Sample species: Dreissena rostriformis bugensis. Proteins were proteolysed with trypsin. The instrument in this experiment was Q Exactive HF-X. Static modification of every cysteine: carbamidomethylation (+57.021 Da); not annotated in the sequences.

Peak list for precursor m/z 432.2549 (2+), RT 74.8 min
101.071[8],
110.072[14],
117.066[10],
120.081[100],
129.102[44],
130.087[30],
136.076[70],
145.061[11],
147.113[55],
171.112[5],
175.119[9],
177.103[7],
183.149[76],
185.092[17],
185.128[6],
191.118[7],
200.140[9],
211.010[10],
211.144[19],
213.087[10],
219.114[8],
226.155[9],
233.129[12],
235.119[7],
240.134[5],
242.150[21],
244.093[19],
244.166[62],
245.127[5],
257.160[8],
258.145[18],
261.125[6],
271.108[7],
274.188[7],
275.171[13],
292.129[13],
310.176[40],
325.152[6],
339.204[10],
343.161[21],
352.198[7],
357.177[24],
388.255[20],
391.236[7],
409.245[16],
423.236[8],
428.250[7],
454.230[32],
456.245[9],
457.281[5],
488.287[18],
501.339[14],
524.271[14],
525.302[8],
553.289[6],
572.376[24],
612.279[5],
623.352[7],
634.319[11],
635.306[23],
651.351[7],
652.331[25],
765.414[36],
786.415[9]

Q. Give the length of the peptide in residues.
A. Its length is 8 residues.

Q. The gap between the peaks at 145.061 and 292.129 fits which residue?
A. Delta = 147.068; match: phenylalanine (F) (residue mass 147.068).

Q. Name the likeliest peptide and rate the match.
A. SGFAILQK - 99%

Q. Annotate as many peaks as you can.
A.
mz,ion
101.071,imm. Q
117.066,a_2+
120.081,imm. F
129.102,y_1-H2O+
130.087,y_1-NH3+
145.061,b_2+
147.113,y_1+
257.160,y_2-H2O+
258.145,y_2-NH3+
275.171,y_2+
292.129,b_3+
388.255,y_3+
501.339,y_4+
572.376,y_5+

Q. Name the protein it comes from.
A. Nucleoside diphosphate kinase homolog 5 (DPMN_034541, A0A9D4M722, Dreissena polymorpha), residues 43 to 50.

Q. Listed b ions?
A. b2 and b3.

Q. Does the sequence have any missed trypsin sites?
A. None present.

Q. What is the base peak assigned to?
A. m/z 120.081 represents imm. F, namely the immonium ion of phenylalanine.